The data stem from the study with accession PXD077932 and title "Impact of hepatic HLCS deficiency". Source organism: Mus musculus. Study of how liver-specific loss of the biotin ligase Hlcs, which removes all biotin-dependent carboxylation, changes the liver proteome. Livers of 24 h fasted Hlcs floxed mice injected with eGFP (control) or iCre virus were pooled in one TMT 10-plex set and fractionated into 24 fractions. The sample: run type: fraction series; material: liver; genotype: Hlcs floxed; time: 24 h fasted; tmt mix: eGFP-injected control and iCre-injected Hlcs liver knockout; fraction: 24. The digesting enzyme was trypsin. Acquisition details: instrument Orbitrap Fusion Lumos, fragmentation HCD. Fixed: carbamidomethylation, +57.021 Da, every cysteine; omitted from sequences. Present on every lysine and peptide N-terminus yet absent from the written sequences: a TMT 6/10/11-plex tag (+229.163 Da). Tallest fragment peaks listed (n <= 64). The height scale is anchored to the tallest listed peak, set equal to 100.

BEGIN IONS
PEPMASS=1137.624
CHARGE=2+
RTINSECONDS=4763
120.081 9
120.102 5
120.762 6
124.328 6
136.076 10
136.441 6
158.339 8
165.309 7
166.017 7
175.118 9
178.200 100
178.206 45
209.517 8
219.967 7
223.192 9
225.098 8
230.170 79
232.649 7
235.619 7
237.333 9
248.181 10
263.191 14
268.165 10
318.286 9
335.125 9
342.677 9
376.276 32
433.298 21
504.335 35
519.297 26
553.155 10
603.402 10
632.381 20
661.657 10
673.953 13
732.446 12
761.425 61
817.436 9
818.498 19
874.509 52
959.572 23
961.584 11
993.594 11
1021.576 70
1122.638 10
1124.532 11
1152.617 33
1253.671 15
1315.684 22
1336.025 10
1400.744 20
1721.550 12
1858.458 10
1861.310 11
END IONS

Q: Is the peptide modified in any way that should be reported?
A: No modifications to list.

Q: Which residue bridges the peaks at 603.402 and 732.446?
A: The two peaks differ by 129.044; this matches glutamate (E), residue mass 129.043.

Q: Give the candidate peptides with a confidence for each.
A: TTSLELFMYLNEVAGK (high, 99%)

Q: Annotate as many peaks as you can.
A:
  376.276 y1
  433.298 y2
  504.335 y3
  603.402 y4
  732.446 y5
  959.572 y7
  1122.638 y8
  1253.671 y9
  1400.744 y10
  519.297 b3
  632.381 b4
  761.425 b5
  874.509 b6
  1021.576 b7
  1152.617 b8
  1315.684 b9
  120.081 imm. F
  136.076 imm. Y
  230.170 whole tag

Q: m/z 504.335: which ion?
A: m/z 504.335 is labelled y3, which refers to the last 3 residues (AGK), charge 1+.